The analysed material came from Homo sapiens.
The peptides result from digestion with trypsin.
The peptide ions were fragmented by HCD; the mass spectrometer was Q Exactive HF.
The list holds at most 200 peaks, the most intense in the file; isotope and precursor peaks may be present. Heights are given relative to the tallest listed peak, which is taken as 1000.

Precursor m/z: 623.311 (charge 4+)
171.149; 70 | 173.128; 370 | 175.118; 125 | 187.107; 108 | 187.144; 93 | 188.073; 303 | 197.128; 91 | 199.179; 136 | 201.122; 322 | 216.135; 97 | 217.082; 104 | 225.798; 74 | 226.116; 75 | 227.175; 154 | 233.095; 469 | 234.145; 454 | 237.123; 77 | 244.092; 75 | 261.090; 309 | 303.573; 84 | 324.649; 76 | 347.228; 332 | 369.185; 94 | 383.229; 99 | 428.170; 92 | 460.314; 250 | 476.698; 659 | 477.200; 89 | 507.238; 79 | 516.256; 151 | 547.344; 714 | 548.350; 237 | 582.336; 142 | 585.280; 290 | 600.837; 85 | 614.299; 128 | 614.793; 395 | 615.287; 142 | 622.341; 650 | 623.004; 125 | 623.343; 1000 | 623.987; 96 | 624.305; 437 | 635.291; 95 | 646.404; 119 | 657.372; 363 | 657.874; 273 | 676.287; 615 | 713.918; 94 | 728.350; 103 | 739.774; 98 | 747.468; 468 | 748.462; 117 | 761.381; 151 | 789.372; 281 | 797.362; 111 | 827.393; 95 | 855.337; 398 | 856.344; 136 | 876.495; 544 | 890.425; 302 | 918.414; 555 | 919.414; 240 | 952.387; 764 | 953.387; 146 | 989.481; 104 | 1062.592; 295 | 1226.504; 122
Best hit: MEDTLEHTDKEVSVETVSILSK
Match probability: 90%
Close rivals: n/a
Mods: none
Calculated mass: 2489.2207 Da
Explained intensity: 26%
Cleavages seen: 9 of 21
Taxon: Homo sapiens
Peaks accounted for: {"216.135": "y2-H2O", "233.095": "a2", "234.145": "y2", "261.090": "b2", "347.228": "y3", "460.314": "y4", "547.344": "y5", "548.350": "y5 13C", "646.404": "y6", "747.468": "y7", "876.495": "y8", "1062.592": "y10"}